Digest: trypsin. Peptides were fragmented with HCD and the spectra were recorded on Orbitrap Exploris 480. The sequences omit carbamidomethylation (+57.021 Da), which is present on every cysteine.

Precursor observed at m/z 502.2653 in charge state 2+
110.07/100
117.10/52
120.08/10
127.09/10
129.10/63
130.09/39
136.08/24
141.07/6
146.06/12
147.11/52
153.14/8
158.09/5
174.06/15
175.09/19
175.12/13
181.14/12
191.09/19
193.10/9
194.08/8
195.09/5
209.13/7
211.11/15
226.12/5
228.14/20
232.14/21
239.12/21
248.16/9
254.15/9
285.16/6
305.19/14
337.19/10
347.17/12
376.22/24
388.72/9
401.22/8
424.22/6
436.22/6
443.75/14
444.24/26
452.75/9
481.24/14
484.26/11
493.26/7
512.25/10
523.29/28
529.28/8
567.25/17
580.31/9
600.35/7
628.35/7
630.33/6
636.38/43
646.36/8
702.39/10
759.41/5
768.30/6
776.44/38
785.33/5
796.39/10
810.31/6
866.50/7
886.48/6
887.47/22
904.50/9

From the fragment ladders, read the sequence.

The precursor m/z of 502.2653 at charge 2+ translates to a neutral mass of 1002.516 Da.

y series | from C-terminus | start H2O + H+ (19.018):
y1 147.11: +128.09 = K
y2 337.19: +190.08 = W(+3.99)
y3 424.22: +87.03 = S
y4 523.29: +99.07 = V
y5 636.38: +113.09 = L/I
Last y -> MH+ (whole peptide): 367.14 = an unread stretch

b ladder as read from the N-terminus, with a proton (1.007) as the base:
b2 239.12: +238.11 = maybe H + T; order not shown
b4 481.24: +242.12 = maybe E + L/I, or K + N, or N + Q; order not shown
b5 580.31: +99.07 = V
Delta mass, final b ion to full peptide (MH+ minus water): 405.20 = an unread stretch

Across the two ladders, b 239.12 to the complement of y 636.38: 129.03 = E

Reading, N- to C-terminus: [238.11]ELVSW[Trp->Kynurenin]K (unresolved stretches are given as masses). I and L are not distinguished.

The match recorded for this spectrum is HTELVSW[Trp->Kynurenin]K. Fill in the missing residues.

238.11 = HT (calculated 238.107)
Peptide mass: 1002.513 Da (calculated).

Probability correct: 0.90
Assigned peaks: [(110.07, "H immonium"), (129.10, "y1-H2O"), (130.09, "y1-NH3"), (147.11, "y1"), (239.12, "b2"), (337.19, "y2"), (424.22, "y3"), (481.24, "b4"), (493.26, "precursor-H2O++"), (523.29, "y4"), (580.31, "b5"), (636.38, "y5")]